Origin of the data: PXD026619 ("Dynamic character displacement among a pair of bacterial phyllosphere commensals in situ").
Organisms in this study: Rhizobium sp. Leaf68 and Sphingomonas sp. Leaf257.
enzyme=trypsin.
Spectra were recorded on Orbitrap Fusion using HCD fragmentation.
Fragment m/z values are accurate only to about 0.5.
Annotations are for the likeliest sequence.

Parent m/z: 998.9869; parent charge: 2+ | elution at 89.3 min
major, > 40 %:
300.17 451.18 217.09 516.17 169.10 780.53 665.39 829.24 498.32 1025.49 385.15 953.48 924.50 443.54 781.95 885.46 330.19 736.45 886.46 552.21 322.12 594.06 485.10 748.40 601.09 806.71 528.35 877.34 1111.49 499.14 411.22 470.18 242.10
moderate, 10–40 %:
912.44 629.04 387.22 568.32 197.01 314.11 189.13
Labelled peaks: 322.12 (y2+ +FR); 451.18 (y3+ +E); 552.21 (y4+ +T); 665.39 (y5+ +L); 736.45 (y6+ +A); 924.50 (y8+ +GM); 1025.49 (y9+ +T); 217.09 (b2+ +SE); 330.19 (b3+ +I); 516.17 (b5+ +AD); 189.13 (a2+)
Leading candidate: SEIADISQQTGMALTEFR, 99%
Chemical formula: C84H137N23O31S | Mass error: +1.0 ppm | Share of listed intensity explained: 33% | Cleavages seen: 10 of 17 | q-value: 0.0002 | Protein match: RNA polymerase sigma factor RpoD (rpoD, A0A147J5I8) | Position in protein: 405-422 | Precursor neutral mass: 1995.959 Da